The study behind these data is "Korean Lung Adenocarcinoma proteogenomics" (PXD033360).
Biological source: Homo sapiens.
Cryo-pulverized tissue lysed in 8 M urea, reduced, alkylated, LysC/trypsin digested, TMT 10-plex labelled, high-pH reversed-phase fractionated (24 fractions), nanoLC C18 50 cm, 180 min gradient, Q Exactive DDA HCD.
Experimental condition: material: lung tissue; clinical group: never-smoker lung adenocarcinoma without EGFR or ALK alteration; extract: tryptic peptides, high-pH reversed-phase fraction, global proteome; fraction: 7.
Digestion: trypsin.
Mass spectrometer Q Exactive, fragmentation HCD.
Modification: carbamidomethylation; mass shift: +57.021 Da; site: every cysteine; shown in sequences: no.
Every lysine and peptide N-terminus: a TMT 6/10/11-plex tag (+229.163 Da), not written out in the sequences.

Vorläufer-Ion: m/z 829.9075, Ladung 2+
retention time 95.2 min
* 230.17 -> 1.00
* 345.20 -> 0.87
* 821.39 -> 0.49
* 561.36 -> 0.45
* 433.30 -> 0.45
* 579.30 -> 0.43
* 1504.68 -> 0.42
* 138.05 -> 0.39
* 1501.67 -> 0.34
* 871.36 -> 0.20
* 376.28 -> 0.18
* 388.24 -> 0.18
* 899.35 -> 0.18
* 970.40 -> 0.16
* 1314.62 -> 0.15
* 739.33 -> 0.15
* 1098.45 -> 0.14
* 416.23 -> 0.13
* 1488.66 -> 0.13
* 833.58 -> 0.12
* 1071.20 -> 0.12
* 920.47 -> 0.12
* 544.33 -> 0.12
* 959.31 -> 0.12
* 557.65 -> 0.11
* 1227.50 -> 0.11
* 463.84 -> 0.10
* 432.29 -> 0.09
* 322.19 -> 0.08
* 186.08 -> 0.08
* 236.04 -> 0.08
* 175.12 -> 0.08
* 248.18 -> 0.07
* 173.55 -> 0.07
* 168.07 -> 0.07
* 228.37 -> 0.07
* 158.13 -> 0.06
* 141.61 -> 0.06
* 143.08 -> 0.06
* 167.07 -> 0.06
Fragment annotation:
376.28 y1 +K
433.30 y2 +G
561.36 y3 +Q
920.47 y6 +CAQ
1314.62 y9 +AYC
345.20 b1 +D
416.23 b2 +A
579.30 b3 +Y
739.33 b4 +C
899.35 b5 +C
970.40 b6 +A
1098.45 b7 +Q
544.33 y3-17
388.24 a2
871.36 a5
821.39 prec-17^2
230.17 whole tag
Peptide call: DAYCCAQQGK
Match confidence: 99%
Not ruled out: -
Chemical formula: C63[13C]8H113N17[15N]2O22S2
Theoretical neutral mass: 1657.7958 Da
Matched intensity: 65%
Bonds covered: 9 of 9
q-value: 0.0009
Protein: DNA polymerase epsilon subunit 4 (POLE4, Q9NR33)
Species: Homo sapiens
Precursor neutral mass: 1657.800 Da
Order not shown by the fragments: none